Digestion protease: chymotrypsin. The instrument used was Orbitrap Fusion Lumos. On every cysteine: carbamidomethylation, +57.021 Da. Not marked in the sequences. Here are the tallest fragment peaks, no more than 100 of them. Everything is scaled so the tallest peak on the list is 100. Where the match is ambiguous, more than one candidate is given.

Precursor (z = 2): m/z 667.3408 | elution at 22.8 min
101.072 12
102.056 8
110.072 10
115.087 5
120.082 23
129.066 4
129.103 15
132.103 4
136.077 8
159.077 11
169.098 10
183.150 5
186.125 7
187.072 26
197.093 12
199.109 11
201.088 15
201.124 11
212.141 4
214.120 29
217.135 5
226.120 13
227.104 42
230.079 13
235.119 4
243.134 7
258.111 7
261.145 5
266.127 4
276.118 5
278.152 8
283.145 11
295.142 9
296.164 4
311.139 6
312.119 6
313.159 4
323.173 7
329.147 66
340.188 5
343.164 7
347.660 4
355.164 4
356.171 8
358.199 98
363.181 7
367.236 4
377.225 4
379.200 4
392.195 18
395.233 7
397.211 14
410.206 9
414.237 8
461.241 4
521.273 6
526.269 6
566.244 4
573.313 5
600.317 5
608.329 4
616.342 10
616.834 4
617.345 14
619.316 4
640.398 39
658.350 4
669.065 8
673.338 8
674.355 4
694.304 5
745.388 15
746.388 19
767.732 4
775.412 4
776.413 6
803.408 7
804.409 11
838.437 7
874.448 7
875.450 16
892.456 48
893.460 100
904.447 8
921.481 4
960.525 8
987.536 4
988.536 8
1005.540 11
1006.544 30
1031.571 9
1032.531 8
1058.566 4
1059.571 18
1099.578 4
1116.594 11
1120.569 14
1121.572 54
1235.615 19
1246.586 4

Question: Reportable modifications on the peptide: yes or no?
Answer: No, nothing to report.

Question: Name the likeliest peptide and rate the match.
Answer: VNDIFERIAGEA, probability 99%

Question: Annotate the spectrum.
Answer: 102.056 -> imm. E | 120.082 -> imm. F | 186.125 -> a2 | 197.093 -> b2-17 | 201.088 -> y2-18 | 214.120 -> b2 | 258.111 -> y3-18 | 276.118 -> y3 | 311.139 -> b3-18 | 312.119 -> b3-17 | 329.147 -> b3 | 343.164 -> int NDI | 521.273 -> b9-17^2 | 616.342 -> y6 | 745.388 -> y7 | 874.448 -> b7 | 892.456 -> y8 | 987.536 -> b8 | 1005.540 -> y9 | 1058.566 -> b9 | 1120.569 -> y10

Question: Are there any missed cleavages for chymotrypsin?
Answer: 1, on the C-terminal side of F5.